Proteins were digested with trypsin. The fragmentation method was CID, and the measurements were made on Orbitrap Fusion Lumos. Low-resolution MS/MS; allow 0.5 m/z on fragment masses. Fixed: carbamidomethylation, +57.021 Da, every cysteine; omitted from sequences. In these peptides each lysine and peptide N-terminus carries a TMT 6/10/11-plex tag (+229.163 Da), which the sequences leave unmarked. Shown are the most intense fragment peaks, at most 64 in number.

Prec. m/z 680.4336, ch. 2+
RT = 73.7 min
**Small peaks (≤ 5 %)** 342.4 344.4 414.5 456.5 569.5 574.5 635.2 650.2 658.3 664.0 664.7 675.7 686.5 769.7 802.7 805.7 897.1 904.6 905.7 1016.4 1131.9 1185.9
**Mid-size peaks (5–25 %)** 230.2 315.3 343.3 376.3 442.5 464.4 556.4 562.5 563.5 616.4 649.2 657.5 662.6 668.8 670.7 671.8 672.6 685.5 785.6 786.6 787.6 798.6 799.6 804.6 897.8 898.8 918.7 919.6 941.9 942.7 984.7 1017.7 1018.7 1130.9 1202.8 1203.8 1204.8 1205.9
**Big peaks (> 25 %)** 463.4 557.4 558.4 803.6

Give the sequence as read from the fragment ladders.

Precursor record: m/z 680.4336 | charge 2+ | neutral mass 1358.853 Da.

y series (read from the C-terminus; start 19.018, water plus a proton):
y1 376.3: +357.3 = K(+229.16)
y2 463.4: +87.1 = S
y3 562.5: +99.1 = V
y5 803.6: +241.1 = a gap that could be L/I + Q
y6 918.7: +115.1 = D
y7 1017.7: +99.0 = V
Gap between the last y ion and the whole peptide (MH+): 342.2 = L/I with the terminal +229.16

b series | from N-terminus | start H+ (1.007):
b1 343.3: +342.3 = L/I with the terminal +229.16
b2 442.5: +99.2 = V
b3 557.4: +114.9 = D
b4 685.5: +128.1 = Q
b5 798.6: +113.1 = L/I
b? 984.7: +186.1 = a gap that could be W, or A + D, or E + G, or S + V
Whole peptide (MH+, less water) minus the last b ion: 357.1 = K(+229.16)

LVDQLVSK matches; calculated mass 1358.854 Da. Telling L from I takes more than these masses.

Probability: 0.99
Ions assigned: 557.4 = b3, 803.6 = y5, 463.4 = y2, 558.4 = b3 isotope, 798.6 = b5, 671.8 = precursor-H2O++, 343.3 = b1, 562.5 = y3, 918.7 = y6, 804.6 = y5 isotope, 1017.7 = y7, 786.6 = y5-NH3, 442.5 = b2, 376.3 = y1, 1018.7 = y7 isotope, 315.3 = a1, 919.6 = y6 isotope, 685.5 = b4, 563.5 = y3 isotope, 785.6 = y5-H2O, 464.4 = y2 isotope, 799.6 = b5 isotope, 787.6 = y5-NH3 isotope, 984.7 = b7, 686.5 = b4 isotope, 414.5 = a2